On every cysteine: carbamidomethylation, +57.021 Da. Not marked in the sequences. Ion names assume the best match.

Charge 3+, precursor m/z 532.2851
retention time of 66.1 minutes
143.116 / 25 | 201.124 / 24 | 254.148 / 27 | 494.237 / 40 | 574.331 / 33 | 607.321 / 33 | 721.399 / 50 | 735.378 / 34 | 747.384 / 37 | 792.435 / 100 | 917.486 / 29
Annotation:
201.12: y4-NH3 2+
494.24: b5
607.32: b6
735.38: b8
747.38: y7
917.49: y9
First choice: HVAGELAGIEEAGLTK (90%)
Mods: none; Molecular formula: C69H115N19O24; Matched intensity: 46%; Residues whose order the peaks leave open: H1-E5, E10-K16

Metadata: The sample derives from Microbacterium sp. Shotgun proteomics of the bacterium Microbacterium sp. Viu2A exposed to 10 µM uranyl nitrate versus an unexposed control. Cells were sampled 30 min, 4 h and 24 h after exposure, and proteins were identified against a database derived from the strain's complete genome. Experimental condition: strain: Viu2A. Peptides were produced with trypsin as the protease. Spectrometer: Q Exactive HF.